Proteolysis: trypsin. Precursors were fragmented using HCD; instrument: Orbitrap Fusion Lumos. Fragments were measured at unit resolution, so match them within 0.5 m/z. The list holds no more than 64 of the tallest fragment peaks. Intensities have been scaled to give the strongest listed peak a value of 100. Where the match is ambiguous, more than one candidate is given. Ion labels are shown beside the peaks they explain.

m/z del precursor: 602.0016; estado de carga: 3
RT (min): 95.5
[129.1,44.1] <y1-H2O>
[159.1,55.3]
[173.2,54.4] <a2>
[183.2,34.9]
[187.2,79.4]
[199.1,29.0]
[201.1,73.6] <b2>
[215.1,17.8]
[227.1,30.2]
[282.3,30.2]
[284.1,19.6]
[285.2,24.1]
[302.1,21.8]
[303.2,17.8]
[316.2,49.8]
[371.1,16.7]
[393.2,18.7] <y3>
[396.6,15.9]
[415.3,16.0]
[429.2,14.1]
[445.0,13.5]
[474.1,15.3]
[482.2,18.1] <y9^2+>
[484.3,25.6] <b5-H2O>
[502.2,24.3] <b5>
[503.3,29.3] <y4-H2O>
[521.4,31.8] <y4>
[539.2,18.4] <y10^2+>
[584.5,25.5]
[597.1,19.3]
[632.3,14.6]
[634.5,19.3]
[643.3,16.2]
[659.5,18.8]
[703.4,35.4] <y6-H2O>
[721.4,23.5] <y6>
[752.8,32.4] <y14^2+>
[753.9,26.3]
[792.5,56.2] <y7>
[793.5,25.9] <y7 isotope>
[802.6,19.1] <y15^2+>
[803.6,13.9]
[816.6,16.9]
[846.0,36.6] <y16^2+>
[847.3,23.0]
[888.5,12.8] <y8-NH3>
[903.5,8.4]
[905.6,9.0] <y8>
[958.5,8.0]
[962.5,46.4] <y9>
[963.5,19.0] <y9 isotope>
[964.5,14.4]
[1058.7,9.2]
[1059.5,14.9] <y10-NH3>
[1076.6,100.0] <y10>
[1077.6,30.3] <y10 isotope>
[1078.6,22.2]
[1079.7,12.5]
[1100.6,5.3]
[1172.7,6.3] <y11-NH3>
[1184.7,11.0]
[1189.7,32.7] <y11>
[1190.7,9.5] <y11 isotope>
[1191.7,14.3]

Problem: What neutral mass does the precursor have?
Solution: Taking the proton mass 1.00728 off the m/z and then multiplying by 3 gives 1802.983 Da.

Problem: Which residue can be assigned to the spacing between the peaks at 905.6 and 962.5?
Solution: The gap equals 56.9 and corresponds to glycine (G), which has a residue mass of 57.0.

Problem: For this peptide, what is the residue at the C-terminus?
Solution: Lysine (K)

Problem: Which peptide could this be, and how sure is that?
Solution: {"ISVSDLINGIASLKMDK": "almost certain"}

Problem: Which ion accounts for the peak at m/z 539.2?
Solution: The peak at m/z 539.2 is the ion y10^2+, which here means the last 10 residues (NGIASLKMDK), charge 2+.

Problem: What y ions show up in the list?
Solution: y3, y4, y6, y7, y8, y9, y10, y11, y14, y15 and y16.

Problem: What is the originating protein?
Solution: Leukocyte surface antigen CD47 (Cd47, Q61735), residues 86 to 102.

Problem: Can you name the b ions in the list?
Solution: b2 and b5.